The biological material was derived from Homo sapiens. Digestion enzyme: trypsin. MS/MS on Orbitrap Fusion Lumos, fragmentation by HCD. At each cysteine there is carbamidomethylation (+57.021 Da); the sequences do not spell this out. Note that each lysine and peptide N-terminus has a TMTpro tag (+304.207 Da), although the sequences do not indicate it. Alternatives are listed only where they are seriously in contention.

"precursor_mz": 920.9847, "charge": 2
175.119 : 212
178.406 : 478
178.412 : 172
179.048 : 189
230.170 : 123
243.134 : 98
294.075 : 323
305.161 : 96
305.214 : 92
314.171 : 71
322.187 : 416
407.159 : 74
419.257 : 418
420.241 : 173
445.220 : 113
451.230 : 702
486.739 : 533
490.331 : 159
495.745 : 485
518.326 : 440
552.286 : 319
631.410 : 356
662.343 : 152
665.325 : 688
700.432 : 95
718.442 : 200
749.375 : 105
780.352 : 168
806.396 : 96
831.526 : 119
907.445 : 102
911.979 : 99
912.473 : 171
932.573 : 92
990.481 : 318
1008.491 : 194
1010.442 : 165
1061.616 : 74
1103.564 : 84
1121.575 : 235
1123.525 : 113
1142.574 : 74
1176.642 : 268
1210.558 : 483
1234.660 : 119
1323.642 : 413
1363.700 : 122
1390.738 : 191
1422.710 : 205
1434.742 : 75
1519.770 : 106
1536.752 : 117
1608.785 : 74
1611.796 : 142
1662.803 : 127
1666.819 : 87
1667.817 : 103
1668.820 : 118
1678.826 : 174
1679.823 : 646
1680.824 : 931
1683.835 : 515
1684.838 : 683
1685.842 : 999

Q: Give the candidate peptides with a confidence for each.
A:
#1 NVISLTEDVDEFR, confident, 99%

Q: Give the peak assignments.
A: 175.119 -> y1, 322.187 -> y2, 451.230 -> y3, 665.325 -> y5, 780.352 -> y6, 1010.442 -> y8, 1123.525 -> y9, 1210.558 -> y10, 1323.642 -> y11, 1422.710 -> y12, 419.257 -> b1, 518.326 -> b2, 631.410 -> b3, 718.442 -> b4, 831.526 -> b5, 932.573 -> b6, 1061.616 -> b7, 1176.642 -> b8, 1390.738 -> b10, 1519.770 -> b11, 305.161 -> y2-NH3, 700.432 -> b4-H2O, 490.331 -> a2, 911.979 -> prec-H2O 2+, 912.473 -> prec-NH3 2+, 305.214 -> cleaved tag

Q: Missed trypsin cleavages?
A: No.